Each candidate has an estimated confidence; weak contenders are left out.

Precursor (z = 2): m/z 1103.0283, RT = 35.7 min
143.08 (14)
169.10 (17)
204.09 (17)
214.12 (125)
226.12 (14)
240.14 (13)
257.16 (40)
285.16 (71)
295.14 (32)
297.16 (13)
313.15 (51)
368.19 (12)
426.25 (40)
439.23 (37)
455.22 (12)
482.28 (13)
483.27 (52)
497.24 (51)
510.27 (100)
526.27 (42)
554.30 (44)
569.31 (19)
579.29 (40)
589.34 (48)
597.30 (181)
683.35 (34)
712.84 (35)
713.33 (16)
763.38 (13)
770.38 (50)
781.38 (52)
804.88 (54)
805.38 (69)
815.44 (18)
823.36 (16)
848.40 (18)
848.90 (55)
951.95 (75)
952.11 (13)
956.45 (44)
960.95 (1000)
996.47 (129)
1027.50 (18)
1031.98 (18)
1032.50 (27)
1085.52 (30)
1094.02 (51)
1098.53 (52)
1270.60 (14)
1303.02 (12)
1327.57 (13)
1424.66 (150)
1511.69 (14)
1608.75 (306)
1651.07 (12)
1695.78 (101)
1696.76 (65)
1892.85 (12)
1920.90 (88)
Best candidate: AAAAPGASPSPGGDAAWSEAGPGPR
Reliability: almost certain, 99%
Other contenders: -
Elemental formula: C94H141N29O33
Precursor error: +7.9 ppm
Matched intensity: 88%
Cleavages seen: 17 of 24
From protein: DNA mismatch repair protein Msh6 (MSH6, P52701)
Protein positions: 34-58
Neutral mass: 2204.042 Da
What each peak is:
143.08 (14) "b(2)"
169.10 (17) "AP internal"
204.09 (17) "n/a"
214.12 (125) "b(3)"
226.12 (14) "APG internal"
240.14 (13) "AAP internal"
257.16 (40) "a(4)"
285.16 (71) "b(4)"
295.14 (32) "n/a"
297.16 (13) "AAPG internal"
313.15 (51) "PGAS internal"
368.19 (12) "n/a"
426.25 (40) "y(4)"
439.23 (37) "b(6)"
455.22 (12) "n/a"
482.28 (13) "a(7)"
483.27 (52) "y(5)"
497.24 (51) "PGASPS internal"
510.27 (100) "b(7)"
526.27 (42) "n/a"
554.30 (44) "y(6)"
569.31 (19) "a(8)"
579.29 (40) "b(8)-H2O"
589.34 (48) "n/a"
597.30 (181) "b(8)"
683.35 (34) "y(7)"
712.84 (35) "y(15)++"
713.33 (16) "n/a"
763.38 (13) "b(10)-H2O"
770.38 (50) "y(8)"
781.38 (52) "b(10)"
804.88 (54) "y(17)++"
805.38 (69) "y(17)++ isotope"
815.44 (18) "n/a"
823.36 (16) "n/a"
848.40 (18) "y(18)++"
848.90 (55) "n/a"
951.95 (75) "y(21)-H2O++"
952.11 (13) "n/a"
956.45 (44) "y(9)"
960.95 (1000) "y(21)++"
996.47 (129) "y(22)++"
1027.50 (18) "y(10)"
1031.98 (18) "y(23)++"
1032.50 (27) "n/a"
1085.52 (30) "n/a"
1094.02 (51) "precursor-H2O++"
1098.53 (52) "y(11)"
1270.60 (14) "y(13)"
1303.02 (12) "n/a"
1327.57 (13) "n/a"
1424.66 (150) "y(15)"
1511.69 (14) "y(16)"
1608.75 (306) "y(17)"
1651.07 (12) "n/a"
1695.78 (101) "y(18)"
1696.76 (65) "n/a"
1892.85 (12) "n/a"
1920.90 (88) "y(21)"

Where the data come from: Sample origin: Homo sapiens. The digest was prepared with trypsin. Frag. method: HCD.